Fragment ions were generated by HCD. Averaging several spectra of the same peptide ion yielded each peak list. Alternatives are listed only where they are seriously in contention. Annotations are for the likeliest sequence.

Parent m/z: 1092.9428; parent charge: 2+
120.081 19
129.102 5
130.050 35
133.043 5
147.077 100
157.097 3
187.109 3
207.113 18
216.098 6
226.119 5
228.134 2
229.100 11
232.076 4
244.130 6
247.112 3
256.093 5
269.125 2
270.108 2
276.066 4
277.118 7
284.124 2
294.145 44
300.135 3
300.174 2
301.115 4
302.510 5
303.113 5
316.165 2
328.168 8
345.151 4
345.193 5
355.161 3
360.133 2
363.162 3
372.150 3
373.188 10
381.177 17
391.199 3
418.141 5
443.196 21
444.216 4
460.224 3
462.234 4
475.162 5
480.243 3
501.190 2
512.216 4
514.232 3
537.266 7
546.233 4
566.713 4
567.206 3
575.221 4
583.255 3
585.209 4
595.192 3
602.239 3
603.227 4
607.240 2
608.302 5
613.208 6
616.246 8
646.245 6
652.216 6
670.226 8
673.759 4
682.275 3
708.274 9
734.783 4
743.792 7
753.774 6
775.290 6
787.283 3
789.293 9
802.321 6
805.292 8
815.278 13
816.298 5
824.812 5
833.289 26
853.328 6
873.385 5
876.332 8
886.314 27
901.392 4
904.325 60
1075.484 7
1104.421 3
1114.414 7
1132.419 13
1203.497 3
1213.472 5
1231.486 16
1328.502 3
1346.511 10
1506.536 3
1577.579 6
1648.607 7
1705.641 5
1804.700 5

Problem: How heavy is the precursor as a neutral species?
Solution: Result 2183.871 Da; calc: (m/z − 1.00728) × 2.

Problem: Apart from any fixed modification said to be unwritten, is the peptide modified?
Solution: Yes, it carries carbamidomethylation on C4 and carbamidomethylation on C13.

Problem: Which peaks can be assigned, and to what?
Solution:
147.08  y1
294.15  y2
381.18  y3
480.24  y4
537.27  y5
608.30  y6
613.21  b5
670.23  b6
833.29  b7
904.33  b8
1132.42  b10
566.71  b10^2+
1231.49  b11
616.25  b11^2+
1346.51  b12
673.76  b12^2+
1506.54  b13
753.77  b13^2+
1577.58  b14
789.29  b14^2+
1648.61  b15
824.81  b15^2+
1705.64  b16
853.33  b16^2+
1804.70  b17
130.05  y1-NH3
277.12  y2-NH3
363.16  y3-H2O
462.23  y4-H2O
595.19  b5-H2O
652.22  b6-H2O
815.28  b7-H2O
886.31  b8-H2O
1114.41  b10-H2O
1213.47  b11-H2O
607.24  b11-H2O^2+
1328.50  b12-H2O
585.21  a5
805.29  a7
876.33  a8
1104.42  a10
1203.50  a11
129.10  int(GV-CO)
157.10  int(GV)
187.11  int(VS)
226.12  int(GVS-H2O)
228.13  int(AGV)
229.10  int(PM)
232.08  int(C[+57.0215]A)
244.13  int(GVS)
276.07  int(DC[+57.0215])
300.14  int(APM)
303.11  int(C[+57.0215]AA)
328.17  int(PMV)
360.13  int(C[+57.0215]AAG)
391.20  int(GVSF)
418.14  int(DC[+57.0215]AA)
443.20  int(PMVD)
603.23  int(PMVDC[+57.0215])
120.08  imm(F)
133.04  imm(C(cam))
567.21  b10^2+ M+1

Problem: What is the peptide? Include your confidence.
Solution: EEGC[+57.0215]HGYAPMVDC[+57.0215]AAGVSFQ
Chance of being right: 0.99

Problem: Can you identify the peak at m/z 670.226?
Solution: m/z 670.226 is identified as b6, representing the first 6 residues (EEGCHG), charge 1+.

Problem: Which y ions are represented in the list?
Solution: y1, y2, y3, y4, y5 and y6.

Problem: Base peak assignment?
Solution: The annotation at m/z 147.077 is y1, which stands for the last residue (Q), charge 1+.